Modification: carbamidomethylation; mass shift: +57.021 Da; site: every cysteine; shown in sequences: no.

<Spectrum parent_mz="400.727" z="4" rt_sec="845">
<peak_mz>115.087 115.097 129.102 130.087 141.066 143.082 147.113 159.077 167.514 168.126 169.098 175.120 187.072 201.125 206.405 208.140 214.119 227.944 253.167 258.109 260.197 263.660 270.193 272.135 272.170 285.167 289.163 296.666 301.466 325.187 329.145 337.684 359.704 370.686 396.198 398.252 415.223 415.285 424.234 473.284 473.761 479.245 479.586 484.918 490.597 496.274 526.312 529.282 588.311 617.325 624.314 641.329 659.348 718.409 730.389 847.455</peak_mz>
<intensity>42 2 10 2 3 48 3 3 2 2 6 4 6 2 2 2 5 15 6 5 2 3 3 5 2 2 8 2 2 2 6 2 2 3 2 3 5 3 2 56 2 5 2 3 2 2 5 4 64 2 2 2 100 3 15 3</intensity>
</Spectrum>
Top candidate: LRQQQVEKDSQIK
Conf.: 90%
Could also be: -
Mods: none; Bond coverage: 9 of 12; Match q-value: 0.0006; Neutral mass: 1598.879 Da; Order not fixed by the main ion series: K8-Q11
Labelled peaks:
147.113: y1
260.197: y2
718.409: y6
359.704: y6^2
847.455: y7
424.234: y7^2
473.761: y8^2
496.274: y12^3
270.193: b2
398.252: b3
526.312: b4
263.660: b4^2
129.102: y1-H2O
130.087: y1-NH3
415.223: y7-H2O^2
529.282: y9-NH3^2
253.167: b2-NH3
Probable second peptide in the scan: AAADALNR [z=2] - b2 143.082, y1 175.120, b3 214.119, y2 289.163, b4 329.145, y4 473.284, y5 588.311, y6 659.348, y7 730.389

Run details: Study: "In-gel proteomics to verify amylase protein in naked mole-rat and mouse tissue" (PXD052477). Species in the dataset: Mus musculus and Heterocephalus glaber. Recorded for this sample: extract: in-gel tryptic digest. Digestion of the proteins employed trypsin. For these measurements the instrument was Orbitrap Exploris 480 and fragmentation was done by HCD.